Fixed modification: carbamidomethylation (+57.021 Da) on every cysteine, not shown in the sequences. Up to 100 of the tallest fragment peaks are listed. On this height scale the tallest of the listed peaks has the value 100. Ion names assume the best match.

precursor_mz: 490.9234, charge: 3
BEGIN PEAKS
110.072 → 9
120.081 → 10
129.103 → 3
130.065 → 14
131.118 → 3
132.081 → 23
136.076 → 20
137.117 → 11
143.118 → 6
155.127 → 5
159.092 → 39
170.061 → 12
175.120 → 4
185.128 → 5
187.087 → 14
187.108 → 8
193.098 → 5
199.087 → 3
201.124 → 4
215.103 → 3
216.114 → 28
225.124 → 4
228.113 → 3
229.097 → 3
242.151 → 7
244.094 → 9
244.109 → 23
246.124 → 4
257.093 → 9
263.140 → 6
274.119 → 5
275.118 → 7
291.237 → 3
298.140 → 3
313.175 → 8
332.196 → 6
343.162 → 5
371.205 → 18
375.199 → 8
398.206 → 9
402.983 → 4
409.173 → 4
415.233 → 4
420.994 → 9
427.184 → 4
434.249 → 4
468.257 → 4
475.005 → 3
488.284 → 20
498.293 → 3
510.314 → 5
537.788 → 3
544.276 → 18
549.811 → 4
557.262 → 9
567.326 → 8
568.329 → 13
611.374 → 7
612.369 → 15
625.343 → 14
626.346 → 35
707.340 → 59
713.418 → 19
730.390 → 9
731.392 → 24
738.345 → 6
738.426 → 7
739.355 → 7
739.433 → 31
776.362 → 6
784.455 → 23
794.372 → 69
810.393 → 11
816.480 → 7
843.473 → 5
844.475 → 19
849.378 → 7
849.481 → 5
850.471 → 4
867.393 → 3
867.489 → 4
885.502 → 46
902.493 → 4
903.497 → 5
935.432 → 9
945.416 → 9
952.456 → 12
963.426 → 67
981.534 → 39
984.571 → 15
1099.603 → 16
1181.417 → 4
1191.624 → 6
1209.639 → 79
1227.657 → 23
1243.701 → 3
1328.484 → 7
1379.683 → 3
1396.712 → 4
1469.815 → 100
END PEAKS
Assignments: y1 +K[+8.0142] 155.127, y2 +K[+8.0142] 291.237, y5 +SAY 612.369, y6 +T 713.418, y7 +A 784.455, y8 +T 885.502, y9 +V 984.571, y10 +D 1099.603, y11 +Q 1227.657, b2 +GW 244.109, y1-H2O 137.117, y8-H2O 867.489, y8-H2O 2+ 434.249, y11-H2O 1209.639, y12-NH3 1396.712, a2 216.114, int. QDV 343.162, imm. Y 136.076, imm. W 159.092
Matches:
1. GWQDVTATSAYK[+8.0142]K[+8.0142] (0.99)
Mods: a heavy SILAC label on K12 and a heavy SILAC label on K13; Intensity explained: 29%; From protein: Tumor protein D52 (TPD52, P55327); Organism: Homo sapiens; Measured neutral mass: 1469.748 Da; Order not shown by the fragments: G1-W2, S9-Y11

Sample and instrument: This sample is of Homo sapiens origin. Sample conditions: strain: Jurkat T cells with heavy-labelled Raji B cells; material: PD-1-OST affinity-purified complexes from cell lysate; extract: Strep-Tactin affinity purification. Protease for the digest: trypsin. Note that the instrument was Orbitrap Fusion Lumos. Note that fragments of known charge are reported as if singly charged.